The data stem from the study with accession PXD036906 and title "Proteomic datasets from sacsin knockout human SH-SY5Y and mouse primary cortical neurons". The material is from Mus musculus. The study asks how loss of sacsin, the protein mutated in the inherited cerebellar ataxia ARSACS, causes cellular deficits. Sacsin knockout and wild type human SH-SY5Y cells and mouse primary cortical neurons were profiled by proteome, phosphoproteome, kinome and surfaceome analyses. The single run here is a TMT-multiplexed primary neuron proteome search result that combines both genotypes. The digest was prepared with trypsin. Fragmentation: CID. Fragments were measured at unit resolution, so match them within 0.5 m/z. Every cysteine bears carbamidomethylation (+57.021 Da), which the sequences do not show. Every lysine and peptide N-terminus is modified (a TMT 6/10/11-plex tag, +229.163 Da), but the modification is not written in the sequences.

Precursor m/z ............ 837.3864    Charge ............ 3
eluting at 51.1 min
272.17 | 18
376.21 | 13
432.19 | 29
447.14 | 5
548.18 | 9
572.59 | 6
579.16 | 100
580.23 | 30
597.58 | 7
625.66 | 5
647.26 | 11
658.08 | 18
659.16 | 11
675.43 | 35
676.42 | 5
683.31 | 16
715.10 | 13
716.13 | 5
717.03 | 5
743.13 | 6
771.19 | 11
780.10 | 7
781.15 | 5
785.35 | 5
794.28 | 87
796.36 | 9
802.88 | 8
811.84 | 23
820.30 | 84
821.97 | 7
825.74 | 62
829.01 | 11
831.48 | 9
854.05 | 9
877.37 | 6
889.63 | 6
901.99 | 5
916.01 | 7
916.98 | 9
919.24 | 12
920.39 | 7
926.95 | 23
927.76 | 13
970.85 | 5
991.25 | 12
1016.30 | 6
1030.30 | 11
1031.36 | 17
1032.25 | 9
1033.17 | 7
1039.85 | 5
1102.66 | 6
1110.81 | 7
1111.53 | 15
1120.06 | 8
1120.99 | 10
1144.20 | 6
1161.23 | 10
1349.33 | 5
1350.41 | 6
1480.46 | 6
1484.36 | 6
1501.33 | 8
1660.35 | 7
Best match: SYVPGSVNCGVMNSNGPECPR
ID confidence: 0.99
Runners-up: nothing close
Mods: only the fixed ones
Chemical formula: C100[13C]4H165N30[15N]O35S3
Explained intensity: 51%
Backbone bonds with an ion: 11 of 20
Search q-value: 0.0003
Species: Mus musculus
Measured neutral mass: 2509.137 Da
Fragment assignments:
272.17 | 18 "y2"
376.21 | 13 "?"
432.19 | 29 "y3"
447.14 | 5 "?"
548.18 | 9 "?"
572.59 | 6 "?"
579.16 | 100 "b3"
580.23 | 30 "b3 M+1"
597.58 | 7 "?"
625.66 | 5 "b10(2+)"
647.26 | 11 "?"
658.08 | 18 "y5"
659.16 | 11 "?"
675.43 | 35 "b11(2+)"
676.42 | 5 "?"
683.31 | 16 "?"
715.10 | 13 "y6"
716.13 | 5 "y6 M+1"
717.03 | 5 "?"
743.13 | 6 "?"
771.19 | 11 "?"
780.10 | 7 "?"
781.15 | 5 "?"
785.35 | 5 "?"
794.28 | 87 "?"
796.36 | 9 "y14(2+)"
802.88 | 8 "?"
811.84 | 23 "?"
820.30 | 84 "b6"
821.97 | 7 "?"
825.74 | 62 "?"
829.01 | 11 "y7"
831.48 | 9 "precursor-18(3+)"
854.05 | 9 "?"
877.37 | 6 "?"
889.63 | 6 "?"
901.99 | 5 "?"
916.01 | 7 "?"
916.98 | 9 "?"
919.24 | 12 "b7"
920.39 | 7 "b7 M+1"
926.95 | 23 "b16(2+)"
927.76 | 13 "?"
970.85 | 5 "?"
991.25 | 12 "?"
1016.30 | 6 "?"
1030.30 | 11 "y9"
1031.36 | 17 "b18-18(2+) or b18-17(2+)"
1032.25 | 9 "?"
1033.17 | 7 "?"
1039.85 | 5 "b18(2+)"
1102.66 | 6 "?"
1110.81 | 7 "b19-18(2+)"
1111.53 | 15 "?"
1120.06 | 8 "b19(2+)"
1120.99 | 10 "?"
1144.20 | 6 "y10-17"
1161.23 | 10 "y10"
1349.33 | 5 "b11"
1350.41 | 6 "?"
1480.46 | 6 "b12"
1484.36 | 6 "?"
1501.33 | 8 "?"
1660.35 | 7 "?"